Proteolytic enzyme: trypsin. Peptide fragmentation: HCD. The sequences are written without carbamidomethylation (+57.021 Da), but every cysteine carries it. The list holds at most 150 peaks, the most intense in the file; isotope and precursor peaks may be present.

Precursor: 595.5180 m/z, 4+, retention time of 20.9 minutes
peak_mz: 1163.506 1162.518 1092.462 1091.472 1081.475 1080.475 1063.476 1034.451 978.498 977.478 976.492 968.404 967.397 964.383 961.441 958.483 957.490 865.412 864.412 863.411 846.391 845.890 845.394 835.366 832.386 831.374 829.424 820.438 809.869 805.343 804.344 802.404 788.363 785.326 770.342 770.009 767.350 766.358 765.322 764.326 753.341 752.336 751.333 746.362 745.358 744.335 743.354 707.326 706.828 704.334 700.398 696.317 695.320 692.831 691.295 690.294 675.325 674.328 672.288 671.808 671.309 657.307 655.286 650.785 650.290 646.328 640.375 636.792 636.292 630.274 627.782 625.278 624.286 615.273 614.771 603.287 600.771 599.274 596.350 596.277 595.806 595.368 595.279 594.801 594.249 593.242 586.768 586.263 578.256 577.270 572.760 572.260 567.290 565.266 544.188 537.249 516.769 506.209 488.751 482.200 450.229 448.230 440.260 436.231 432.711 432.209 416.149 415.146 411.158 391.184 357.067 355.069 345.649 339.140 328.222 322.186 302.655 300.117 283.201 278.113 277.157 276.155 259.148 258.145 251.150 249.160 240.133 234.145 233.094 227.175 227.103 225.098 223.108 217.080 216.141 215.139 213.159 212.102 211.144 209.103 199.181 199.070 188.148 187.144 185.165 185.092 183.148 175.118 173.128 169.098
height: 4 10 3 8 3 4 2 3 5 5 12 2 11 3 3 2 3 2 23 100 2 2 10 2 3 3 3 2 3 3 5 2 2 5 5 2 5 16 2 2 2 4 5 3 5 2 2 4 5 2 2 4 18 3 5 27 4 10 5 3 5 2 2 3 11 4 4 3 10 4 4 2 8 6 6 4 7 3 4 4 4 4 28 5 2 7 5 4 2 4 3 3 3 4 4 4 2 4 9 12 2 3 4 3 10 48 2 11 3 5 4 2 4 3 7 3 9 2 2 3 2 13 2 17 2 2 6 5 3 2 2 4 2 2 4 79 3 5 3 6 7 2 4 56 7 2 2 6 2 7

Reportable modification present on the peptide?
Negative.

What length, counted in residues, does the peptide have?
21 residues long.

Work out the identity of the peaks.
276.155 y2+ | 391.184 y3+ | 506.209 y4+ | 593.242 y5+ | 690.294 y6+ | 345.649 y6++ | 804.344 y7+ | 967.397 y8+ | 1080.475 y9+ | 770.009 y20+++ | 448.230 b4+ | 674.328 b6+ | 745.358 b7+ | 832.386 b8+ | 961.441 b9+ | 1162.518 b11+ | 650.290 b12++ | 706.828 b13++ | 788.363 b14++ | 845.394 b15++ | 625.278 b17+++ | 258.145 y2-H2O+ | 672.288 y6-H2O+ | 1063.476 y9-NH3+ | 600.771 y10-NH3++ | 657.307 b6-NH3+ | 646.328 a6+ | 300.117 int PSD | 339.140 int SNH | 415.146 int PSDD | 544.188 int PSDDE | 259.148 y2-H2O+ 13C | 277.157 y2+ 13C | 416.149 int PSDD 13C | 594.249 y5+ 13C | 691.295 y6+ 13C | 707.326 b13++ 13C | 746.362 b7+ 13C | 770.342 y20+++ 13C | 805.343 y7+ 13C | 845.890 b15++ 13C | 846.391 b15++ 13C2 | 968.404 y8+ 13C | 1081.475 y9+ 13C

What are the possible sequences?
AGYRPEASESNHLYNPSDDEK (high, 99%)
Probable co-eluting peptide: TLLPAASSSESK [z=2] - 215.139 b2+ | 234.145 y2+ | 328.222 b3+ | 537.249 y5+ | 624.286 y6+ | 695.320 y7+ | 766.358 y8+ | 863.411 y9+ | 957.490 b10+ | 976.492 y10+